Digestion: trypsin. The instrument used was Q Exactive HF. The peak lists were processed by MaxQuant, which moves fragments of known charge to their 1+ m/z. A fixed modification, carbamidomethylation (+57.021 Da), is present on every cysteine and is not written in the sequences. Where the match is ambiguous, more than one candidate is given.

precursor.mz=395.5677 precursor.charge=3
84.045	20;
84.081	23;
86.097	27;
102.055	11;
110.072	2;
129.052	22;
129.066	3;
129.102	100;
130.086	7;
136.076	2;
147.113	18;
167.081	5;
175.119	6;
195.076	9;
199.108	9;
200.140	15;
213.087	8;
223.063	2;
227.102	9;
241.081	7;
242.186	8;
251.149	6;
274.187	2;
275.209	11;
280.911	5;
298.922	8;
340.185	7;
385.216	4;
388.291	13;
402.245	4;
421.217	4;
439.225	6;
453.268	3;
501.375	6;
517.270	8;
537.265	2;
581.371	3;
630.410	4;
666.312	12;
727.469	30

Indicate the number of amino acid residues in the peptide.
It has 10 residues.

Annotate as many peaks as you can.
imm. E-H2O = 84.045, imm. K-NH3 = 84.081, imm. L/I = 86.097, a1 = 102.055, y1-H2O = 129.102, y1-NH3 = 130.086, y1 = 147.113, b2-H2O = 241.081, y2 = 275.209, internal-PEI = 340.185, y3 = 388.291, internal-PEIL = 453.268, y4 = 501.375, b5-H2O = 537.265, b6-H2O = 666.312, y6 = 727.469

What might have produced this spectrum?
EEAKPEILKK
Conf.: 0.99